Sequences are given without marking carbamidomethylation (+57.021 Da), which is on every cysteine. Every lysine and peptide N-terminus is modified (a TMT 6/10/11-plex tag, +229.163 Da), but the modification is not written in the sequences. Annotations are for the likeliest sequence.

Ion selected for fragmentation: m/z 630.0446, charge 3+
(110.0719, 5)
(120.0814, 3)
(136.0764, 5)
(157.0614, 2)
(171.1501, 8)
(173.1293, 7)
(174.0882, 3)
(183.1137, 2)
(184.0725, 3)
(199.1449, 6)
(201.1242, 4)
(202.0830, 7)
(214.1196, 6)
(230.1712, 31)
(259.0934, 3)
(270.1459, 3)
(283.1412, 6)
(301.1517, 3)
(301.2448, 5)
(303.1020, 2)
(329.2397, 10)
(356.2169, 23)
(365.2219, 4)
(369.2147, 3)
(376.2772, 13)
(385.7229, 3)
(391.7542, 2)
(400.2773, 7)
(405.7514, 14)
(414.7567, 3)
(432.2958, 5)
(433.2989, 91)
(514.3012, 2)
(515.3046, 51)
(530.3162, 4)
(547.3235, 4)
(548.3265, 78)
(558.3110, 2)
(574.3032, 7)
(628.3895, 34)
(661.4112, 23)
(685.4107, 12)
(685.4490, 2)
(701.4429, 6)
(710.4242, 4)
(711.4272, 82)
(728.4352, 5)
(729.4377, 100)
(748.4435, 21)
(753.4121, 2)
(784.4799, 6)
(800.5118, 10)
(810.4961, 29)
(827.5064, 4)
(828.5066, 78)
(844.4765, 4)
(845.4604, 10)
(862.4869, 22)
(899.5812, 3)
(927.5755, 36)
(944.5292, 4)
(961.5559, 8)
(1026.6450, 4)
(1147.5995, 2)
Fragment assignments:
  171.1501 internal-VV-CO
  173.1293 internal-TV-CO
  174.0882 internal-NS-CO
  183.1137 internal-TV-H2O
  184.0725 internal-NS-H2O
  199.1449 internal-VV
  201.1242 internal-TV
  202.0830 internal-NS
  214.1196 internal-VN
  230.1712 tag ion
  283.1412 internal-VNS-H2O
  301.1517 internal-VNS
  301.2448 a(1)
  329.2397 b(1)
  376.2772 y(1)
  400.2773 b(2)
  433.2989 y(2)
  515.3046 b(3)
  530.3162 y(3)-H2O
  548.3265 y(3)
  628.3895 b(4)
  661.4112 y(4)
  701.4429 a(5)
  711.4272 b(5)-H2O
  729.4377 b(5)
  748.4435 y(5)
  800.5118 a(6)
  810.4961 b(6)-H2O
  828.5066 b(6)
  844.4765 y(6)-H2O
  845.4604 y(6)-NH3
  862.4869 y(6)
  899.5812 a(7)
  927.5755 b(7)
  944.5292 y(7)-NH3
  961.5559 y(7)
  1026.6450 b(8)
First choice: VAN(+0.98)LTVVVNSLDGK
Est. probability: 0.99
Also possible: none close
Mods: deamidation on N3
Elemental formula: C78[13C]8H148N18[15N]2O26
Monoisotopic mass: 1887.1083 Da
Intensity explained: 86%
Cleavages seen: 13 of 13
Source protein: Fibroleukin (Fgl2, P12804)
Position in protein: 170-183
Species: Mus musculus
Measured neutral mass: 1887.112 Da
Order taken from the database: none

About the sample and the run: Taxon: Mus musculus. Experimental condition: strain: C57BL/6J; material: pancreatic islets.